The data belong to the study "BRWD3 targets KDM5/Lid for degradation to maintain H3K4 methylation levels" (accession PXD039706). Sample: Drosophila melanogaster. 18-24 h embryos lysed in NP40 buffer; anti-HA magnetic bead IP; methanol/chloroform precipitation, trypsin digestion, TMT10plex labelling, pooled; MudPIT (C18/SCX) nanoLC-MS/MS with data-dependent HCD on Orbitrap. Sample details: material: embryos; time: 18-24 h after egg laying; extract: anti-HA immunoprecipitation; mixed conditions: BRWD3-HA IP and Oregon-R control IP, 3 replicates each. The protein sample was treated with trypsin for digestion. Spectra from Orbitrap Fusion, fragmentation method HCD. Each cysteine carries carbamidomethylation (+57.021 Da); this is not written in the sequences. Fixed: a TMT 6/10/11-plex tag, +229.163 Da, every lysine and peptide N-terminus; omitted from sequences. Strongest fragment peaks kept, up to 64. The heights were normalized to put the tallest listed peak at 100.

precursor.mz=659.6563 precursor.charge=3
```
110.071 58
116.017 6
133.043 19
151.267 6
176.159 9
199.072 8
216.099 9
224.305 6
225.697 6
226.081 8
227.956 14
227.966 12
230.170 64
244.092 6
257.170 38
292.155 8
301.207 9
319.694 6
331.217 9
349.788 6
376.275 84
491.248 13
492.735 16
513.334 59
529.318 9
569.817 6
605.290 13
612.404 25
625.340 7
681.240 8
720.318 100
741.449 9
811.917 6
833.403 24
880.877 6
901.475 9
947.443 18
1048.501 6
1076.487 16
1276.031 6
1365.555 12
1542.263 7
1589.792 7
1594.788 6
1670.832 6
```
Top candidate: TCNDINECEVHK
ID confidence: very strong, 99%
Mods: only the fixed ones
Elemental formula: C75[13C]8H135N21[15N]2O28S2
Calculated monoisotopic mass: 1975.9497 Da
Mass error: -1.3 ppm
Cleavages seen: 11 of 11
Protein: RE68558p (CT7856, Q9V4B8)
Location: 695-706
Organism: Drosophila melanogaster
Precursor neutral mass: 1975.947 Da
Peak assignments:
```
110.071 58 "H immonium"
116.017 6 "none"
133.043 19 "C(cam) immonium"
151.267 6 "none"
176.159 9 "none"
199.072 8 "none"
216.099 9 "int NE-CO"
224.305 6 "none"
225.697 6 "none"
226.081 8 "int NE-H2O"
227.956 14 "none"
227.966 12 "none"
230.170 64 "cleaved tag"
244.092 6 "int NE"
257.170 38 "y2++"
292.155 8 "none"
301.207 9 "none"
319.694 6 "none"
331.217 9 "b1"
349.788 6 "none"
376.275 84 "y1"
491.248 13 "b2"
492.735 16 "none"
513.334 59 "y2"
529.318 9 "none"
569.817 6 "none"
605.290 13 "b3"
612.404 25 "y3"
625.340 7 "none"
681.240 8 "none"
720.318 100 "b4"
741.449 9 "y4"
811.917 6 "none"
833.403 24 "b5"
880.877 6 "none"
901.475 9 "y5"
947.443 18 "b6"
1048.501 6 "none"
1076.487 16 "b7"
1276.031 6 "none"
1365.555 12 "b9"
1542.263 7 "none"
1589.792 7 "none"
1594.788 6 "none"
1670.832 6 "none"
```